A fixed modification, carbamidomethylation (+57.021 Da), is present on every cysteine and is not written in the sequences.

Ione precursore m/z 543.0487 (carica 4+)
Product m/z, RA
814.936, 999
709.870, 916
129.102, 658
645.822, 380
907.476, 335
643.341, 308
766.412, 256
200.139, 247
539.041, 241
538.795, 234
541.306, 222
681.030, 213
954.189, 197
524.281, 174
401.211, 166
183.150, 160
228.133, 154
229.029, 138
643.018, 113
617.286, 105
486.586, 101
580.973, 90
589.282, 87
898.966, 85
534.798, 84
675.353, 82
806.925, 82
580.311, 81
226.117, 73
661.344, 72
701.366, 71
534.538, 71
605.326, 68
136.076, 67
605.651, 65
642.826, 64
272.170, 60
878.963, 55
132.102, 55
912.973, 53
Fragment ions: 814.936 y13²⁺ | 709.870 y11²⁺ | 645.822 y10²⁺ | 907.476 y15²⁺ | 766.412 y12²⁺ | 200.139 int. NL-CO | 539.041 precursor-NH3⁴⁺+i | 538.795 precursor-NH3⁴⁺ | 541.306 b5 | 681.030 y17³⁺ | 524.281 b5-NH3 | 401.211 y3 | 228.133 int. NL | 643.018 y16³⁺ | 617.286 y5 | 589.282 y9²⁺ | 898.966 y15-NH3²⁺ | 226.117 b2-NH3 | 605.326 y15³⁺ | 272.170 y2 | 878.963 y14²⁺
Peptide call: KNLGQPIKIRFQESEERP
Reliability: confident, 99%
Modifications: none; Theoretical neutral mass: 2168.1702 Da; Cleavages seen: 12 of 17; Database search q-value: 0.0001; Taxon: Homo sapiens; Neutral mass: 2168.166 Da; Residues the ladder does not order: R10-E13, S14-E15, R17-P18

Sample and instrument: Species: Homo sapiens. The protease used was Lys-N. Instrument = Orbitrap Eclipse; fragmentation = HCD.